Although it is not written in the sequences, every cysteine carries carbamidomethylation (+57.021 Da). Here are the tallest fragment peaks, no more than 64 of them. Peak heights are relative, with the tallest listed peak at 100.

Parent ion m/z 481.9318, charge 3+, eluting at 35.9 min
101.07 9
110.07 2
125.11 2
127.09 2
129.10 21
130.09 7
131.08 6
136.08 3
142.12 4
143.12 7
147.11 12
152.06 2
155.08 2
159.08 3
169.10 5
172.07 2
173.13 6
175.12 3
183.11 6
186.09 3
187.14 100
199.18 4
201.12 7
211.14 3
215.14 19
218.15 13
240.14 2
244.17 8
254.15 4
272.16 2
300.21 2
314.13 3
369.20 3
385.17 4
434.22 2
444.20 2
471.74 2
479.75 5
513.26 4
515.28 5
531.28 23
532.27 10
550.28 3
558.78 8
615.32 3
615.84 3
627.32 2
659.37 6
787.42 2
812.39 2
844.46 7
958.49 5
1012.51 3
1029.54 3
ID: TLLSANGQKPSEAK, 99%
Molecular formula: C61H106N18O22 | Mass error: +0.5 ppm | Bonds covered: 11 of 13 | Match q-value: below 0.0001 | Observed mass: 1442.774 Da
Fragment ions:
101.07: imm. Q
129.10: y1-H2O
130.09: y1-NH3
131.08: int. SA-CO
147.11: y1
159.08: int. SA
172.07: int. NG
186.09: int. AN
187.14: a2
201.12: y2-NH3
215.14: b2
218.15: y2
254.15: int. LSA-H2O
272.16: int. LSA
385.17: int. PSEA
434.22: y4
479.75: y9++
513.26: y5-H2O
515.28: y10++
531.28: y5
550.28: y11-NH3++
558.78: y11++
615.32: y12++
659.37: y6
787.42: y7
844.46: y8
958.49: y9
1012.51: y10-NH3
1029.54: y10

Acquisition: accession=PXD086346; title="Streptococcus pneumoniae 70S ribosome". Sample from Streptococcus pneumoniae TIGR4. Recorded for this sample: strain: TIGR4; material: purified 70S ribosome; genotype: wild type; extract: in-gel trypsin digest, three gel slices. Digestion was done with trypsin. Measured on Q Exactive HF.